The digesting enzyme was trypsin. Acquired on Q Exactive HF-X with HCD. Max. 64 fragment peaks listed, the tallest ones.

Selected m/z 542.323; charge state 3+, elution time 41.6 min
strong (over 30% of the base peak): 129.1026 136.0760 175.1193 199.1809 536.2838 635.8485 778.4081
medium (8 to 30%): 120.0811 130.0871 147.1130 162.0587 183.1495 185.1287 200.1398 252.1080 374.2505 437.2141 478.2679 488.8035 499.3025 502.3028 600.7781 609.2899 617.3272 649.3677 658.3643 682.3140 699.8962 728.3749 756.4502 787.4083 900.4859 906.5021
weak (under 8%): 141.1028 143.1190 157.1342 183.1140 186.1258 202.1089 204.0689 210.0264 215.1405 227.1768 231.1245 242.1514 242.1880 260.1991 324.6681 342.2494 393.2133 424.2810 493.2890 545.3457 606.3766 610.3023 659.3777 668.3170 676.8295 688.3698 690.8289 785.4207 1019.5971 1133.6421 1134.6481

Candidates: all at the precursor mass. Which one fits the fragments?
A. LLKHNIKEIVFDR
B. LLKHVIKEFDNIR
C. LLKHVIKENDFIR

Best fit: A
Matched b and y ions by option: 16 for A, 6 for B and 6 for C.

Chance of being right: 99%
Explained peaks: 175.12 y1, 437.21 y3, 536.28 y4, 649.37 y5, 778.41 y6, 906.50 y7, 1019.60 y8, 1133.64 y9, 635.85 y10(2+), 699.90 y11(2+), 756.45 y12(2+), 227.18 b2, 606.38 b5, 424.28 b7(2+), 488.80 b8(2+), 545.35 b9(2+), 199.18 a2, 493.29 internal LKHN, 120.08 imm(F), 1134.65 y9 isotope